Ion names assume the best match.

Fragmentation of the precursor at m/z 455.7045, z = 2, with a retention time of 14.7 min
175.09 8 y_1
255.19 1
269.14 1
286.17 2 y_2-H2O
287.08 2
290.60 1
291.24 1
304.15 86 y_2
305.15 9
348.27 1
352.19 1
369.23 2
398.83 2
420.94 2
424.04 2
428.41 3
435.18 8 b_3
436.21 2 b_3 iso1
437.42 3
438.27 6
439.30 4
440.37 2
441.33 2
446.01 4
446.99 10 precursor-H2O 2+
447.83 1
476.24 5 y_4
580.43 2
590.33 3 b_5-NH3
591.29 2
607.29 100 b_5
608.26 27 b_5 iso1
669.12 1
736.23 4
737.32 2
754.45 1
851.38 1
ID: RYDGDER (almost certain)
Modified residues: none | Molecular formula: C36H55N13O15 | Backbone bonds with an ion: 3 of 6 | Neutral mass: 909.394 Da | Residues whose order the peaks leave open: R1-D3, G4-D5

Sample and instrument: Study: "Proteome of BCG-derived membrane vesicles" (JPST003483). Species sampled: Mycobacterium tuberculosis variant bovis BCG. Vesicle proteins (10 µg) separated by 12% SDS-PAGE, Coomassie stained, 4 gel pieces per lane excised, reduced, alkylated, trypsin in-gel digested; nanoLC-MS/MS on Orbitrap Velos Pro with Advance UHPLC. Digestion enzyme: trypsin. The mass spectrometer was LTQ Orbitrap Velos Pro. Fragment tolerance: 0.5 m/z.